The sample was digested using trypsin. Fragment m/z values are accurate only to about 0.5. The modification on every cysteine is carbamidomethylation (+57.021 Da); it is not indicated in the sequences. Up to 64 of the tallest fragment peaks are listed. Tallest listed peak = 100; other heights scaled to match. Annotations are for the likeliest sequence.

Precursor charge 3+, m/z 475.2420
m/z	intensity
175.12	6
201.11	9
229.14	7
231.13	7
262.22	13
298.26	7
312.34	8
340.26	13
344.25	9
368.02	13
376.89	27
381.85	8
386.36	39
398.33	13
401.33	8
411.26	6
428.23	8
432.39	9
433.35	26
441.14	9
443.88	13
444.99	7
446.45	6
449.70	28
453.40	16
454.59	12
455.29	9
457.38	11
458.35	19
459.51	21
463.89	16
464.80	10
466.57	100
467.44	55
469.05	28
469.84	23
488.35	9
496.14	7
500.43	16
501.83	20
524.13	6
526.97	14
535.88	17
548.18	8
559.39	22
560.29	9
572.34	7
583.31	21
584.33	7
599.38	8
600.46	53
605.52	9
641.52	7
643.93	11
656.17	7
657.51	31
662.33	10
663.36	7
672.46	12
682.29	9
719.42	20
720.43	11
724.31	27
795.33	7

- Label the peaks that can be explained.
  y1 (175.12), b2 (298.26), b5^2 (312.34), b6^2 (376.89), b7^2 (433.35), y4 (488.35), y5 (559.39), y5 isotope (560.29), y11^2 (643.93), y6 (672.46)

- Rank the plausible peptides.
  HCTSHELASLLR, firm

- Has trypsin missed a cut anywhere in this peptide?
  None.